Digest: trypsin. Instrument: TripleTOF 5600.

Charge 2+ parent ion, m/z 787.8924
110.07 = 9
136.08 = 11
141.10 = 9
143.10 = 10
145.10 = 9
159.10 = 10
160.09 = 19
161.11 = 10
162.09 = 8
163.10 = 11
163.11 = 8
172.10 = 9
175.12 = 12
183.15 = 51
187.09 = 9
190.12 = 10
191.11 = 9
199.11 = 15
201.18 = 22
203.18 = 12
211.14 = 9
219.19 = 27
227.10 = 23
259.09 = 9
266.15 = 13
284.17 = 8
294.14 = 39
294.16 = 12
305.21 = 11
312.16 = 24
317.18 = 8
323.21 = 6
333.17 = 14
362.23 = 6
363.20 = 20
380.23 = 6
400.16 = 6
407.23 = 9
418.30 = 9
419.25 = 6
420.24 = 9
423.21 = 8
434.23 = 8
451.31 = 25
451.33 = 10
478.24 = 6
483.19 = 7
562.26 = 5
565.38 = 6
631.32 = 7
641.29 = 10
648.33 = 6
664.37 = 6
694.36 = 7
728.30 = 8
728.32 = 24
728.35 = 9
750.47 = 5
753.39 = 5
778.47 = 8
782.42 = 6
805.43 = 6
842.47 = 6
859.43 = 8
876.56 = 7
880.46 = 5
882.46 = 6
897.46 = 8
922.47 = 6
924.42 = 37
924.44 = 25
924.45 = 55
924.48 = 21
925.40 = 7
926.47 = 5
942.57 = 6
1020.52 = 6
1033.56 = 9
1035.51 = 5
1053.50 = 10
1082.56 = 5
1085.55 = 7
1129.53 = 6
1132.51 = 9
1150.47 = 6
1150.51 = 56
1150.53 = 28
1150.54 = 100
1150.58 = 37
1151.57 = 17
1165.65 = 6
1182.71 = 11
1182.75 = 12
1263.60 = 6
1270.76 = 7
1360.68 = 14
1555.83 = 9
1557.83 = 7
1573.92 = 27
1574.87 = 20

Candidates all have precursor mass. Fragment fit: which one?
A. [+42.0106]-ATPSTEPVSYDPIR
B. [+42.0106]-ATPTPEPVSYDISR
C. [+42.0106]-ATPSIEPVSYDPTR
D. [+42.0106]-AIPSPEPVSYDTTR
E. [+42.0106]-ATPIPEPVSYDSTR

Option E, [+42.0106]-ATPIPEPVSYDSTR. The matched b and y ions number 4 for A, 5 for B, 5 for C, 1 for D and 9 for E.

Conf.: 99%
Peak labels:
m/z 175.12: y1
m/z 294.14: b3-H2O
m/z 312.16: b3
m/z 363.20: y3
m/z 407.23: b4-H2O
m/z 641.29: y5
m/z 728.32: y6
m/z 924.44: y8
m/z 1053.50: y9
m/z 1150.54: y10
m/z 1360.68: y12